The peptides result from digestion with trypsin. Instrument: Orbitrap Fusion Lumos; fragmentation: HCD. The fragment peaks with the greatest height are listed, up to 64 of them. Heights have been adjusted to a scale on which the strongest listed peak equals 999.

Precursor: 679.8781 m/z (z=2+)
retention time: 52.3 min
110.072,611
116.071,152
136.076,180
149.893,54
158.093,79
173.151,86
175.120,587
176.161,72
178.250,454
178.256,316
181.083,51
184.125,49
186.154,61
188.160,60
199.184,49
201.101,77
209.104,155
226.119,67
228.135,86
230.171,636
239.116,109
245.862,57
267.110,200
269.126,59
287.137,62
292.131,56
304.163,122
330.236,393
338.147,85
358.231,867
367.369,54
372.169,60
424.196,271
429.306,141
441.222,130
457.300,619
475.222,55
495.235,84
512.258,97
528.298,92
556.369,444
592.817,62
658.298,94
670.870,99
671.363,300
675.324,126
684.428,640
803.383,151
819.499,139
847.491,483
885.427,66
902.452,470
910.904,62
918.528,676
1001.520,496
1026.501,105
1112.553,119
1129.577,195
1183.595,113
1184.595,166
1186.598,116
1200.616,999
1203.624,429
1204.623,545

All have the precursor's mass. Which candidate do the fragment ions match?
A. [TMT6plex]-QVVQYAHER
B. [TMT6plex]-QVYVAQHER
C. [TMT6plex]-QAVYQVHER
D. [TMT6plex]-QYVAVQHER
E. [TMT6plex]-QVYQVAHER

Pick A, [TMT6plex]-QVVQYAHER. For the b and y ions, the match counts are 16 for A, 10 for B, 8 for C, 8 for D and 12 for E.

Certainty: near certain, 99%
Peak labels: 175.120 is y1, 304.163 is y2, 441.222 is y3, 512.258 is y4, 675.324 is y5, 803.383 is y6, 902.452 is y7, 1001.520 is y8, 358.231 is b1, 457.300 is b2, 556.369 is b3, 684.428 is b4, 847.491 is b5, 918.528 is b6, 528.298 is b7 2+, 592.817 is b8 2+, 158.093 is y1-NH3, 287.137 is y2-NH3, 424.196 is y3-NH3, 495.235 is y4-NH3, 658.298 is y5-NH3, 885.427 is y7-NH3, 330.236 is a1, 429.306 is a2, 819.499 is a5, 670.870 is p-H2O 2+, 671.363 is p-NH3 2+, 209.104 is int. AH, 228.135 is int. VQ, 239.116 is int. HE-CO, 267.110 is int. HE, 292.131 is int. QY, 338.147 is int. AHE, 372.169 is int. YAH, 110.072 is Imm-H, 136.076 is Imm-Y, 230.171 is intact tag